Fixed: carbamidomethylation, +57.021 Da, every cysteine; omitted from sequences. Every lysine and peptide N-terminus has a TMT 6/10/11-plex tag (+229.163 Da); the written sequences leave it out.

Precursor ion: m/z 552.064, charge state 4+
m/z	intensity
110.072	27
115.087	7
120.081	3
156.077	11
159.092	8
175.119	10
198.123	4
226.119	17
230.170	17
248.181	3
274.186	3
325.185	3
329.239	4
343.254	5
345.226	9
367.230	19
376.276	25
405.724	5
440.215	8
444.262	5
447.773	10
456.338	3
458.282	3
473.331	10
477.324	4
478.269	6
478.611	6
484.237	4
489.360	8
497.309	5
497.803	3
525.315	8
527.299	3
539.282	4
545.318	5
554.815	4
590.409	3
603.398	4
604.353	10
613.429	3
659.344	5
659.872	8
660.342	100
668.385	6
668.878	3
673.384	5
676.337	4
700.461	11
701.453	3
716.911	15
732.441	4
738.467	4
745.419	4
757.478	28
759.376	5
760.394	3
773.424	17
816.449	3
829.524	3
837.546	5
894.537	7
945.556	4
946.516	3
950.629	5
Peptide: VDTDIPQVDVHGPNLK - 0.99
Theoretical neutral mass: 2204.2207 Da
Bond coverage: 15 of 15
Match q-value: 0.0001
Species: Rattus norvegicus
Observed mass: 2204.227 Da
Order not shown by the fragments: none
Fragment matches: [(376.276, "y(1)"), (489.360, "y(2)"), (603.398, "y(3)"), (700.461, "y(4)"), (757.478, "y(5)"), (894.537, "y(6)"), (447.773, "y(6)^2+"), (497.309, "y(7)^2+"), (554.815, "y(8)^2+"), (604.353, "y(9)^2+"), (668.385, "y(10)^2+"), (716.911, "y(11)^2+"), (478.269, "y(11)^3+"), (329.239, "b(1)"), (444.262, "b(2)"), (545.318, "b(3)"), (660.342, "b(4)"), (773.424, "b(5)"), (659.872, "y(10)-17^2+"), (527.299, "b(3)-18"), (198.123, "internal-PQ-28"), (226.119, "internal-PQ"), (325.185, "internal-PQV"), (440.215, "internal-PQVD"), (539.282, "internal-PQVDV"), (110.072, "immonium H"), (230.170, "intact tag")]

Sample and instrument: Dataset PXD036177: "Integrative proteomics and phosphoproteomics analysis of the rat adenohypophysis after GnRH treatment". Sample source (organism): Rattus norvegicus. Experimental condition: material: adenohypophysis; multiplexed conditions: negative control and GnRH (gonadorelin) treated. The sample was digested using trypsin. Spectra were recorded on Q Exactive HF using HCD fragmentation.